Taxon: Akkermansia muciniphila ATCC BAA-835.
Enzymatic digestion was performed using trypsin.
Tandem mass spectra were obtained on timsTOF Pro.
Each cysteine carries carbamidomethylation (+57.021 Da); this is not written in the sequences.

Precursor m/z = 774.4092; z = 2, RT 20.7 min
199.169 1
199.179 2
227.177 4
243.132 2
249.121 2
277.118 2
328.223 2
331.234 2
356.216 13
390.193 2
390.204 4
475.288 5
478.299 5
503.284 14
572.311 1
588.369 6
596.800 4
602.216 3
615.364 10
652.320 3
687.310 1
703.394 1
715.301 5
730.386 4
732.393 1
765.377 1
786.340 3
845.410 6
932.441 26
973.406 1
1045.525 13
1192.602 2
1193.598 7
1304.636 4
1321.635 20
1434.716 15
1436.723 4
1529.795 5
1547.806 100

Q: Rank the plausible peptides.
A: ILEFISDDHFLAK
Probability correct: 99%

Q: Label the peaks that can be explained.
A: {"a2": 199.179, "b2": 227.177, "internal-LE": 243.132, "internal-EF-CO": 249.121, "internal-EF": 277.118, "a3": 328.223, "y3": 331.234, "b3": 356.216, "a4": 475.288, "y4": 478.299, "b4": 503.284, "y10^2": 596.800, "y5": 615.364, "y11-H2O^2": 652.320, "b6": 703.394, "y6": 730.386, "y7": 845.410, "y8": 932.441, "y9": 1045.525, "y10": 1192.602, "y11": 1321.635, "y12": 1434.716, "p": 1547.806}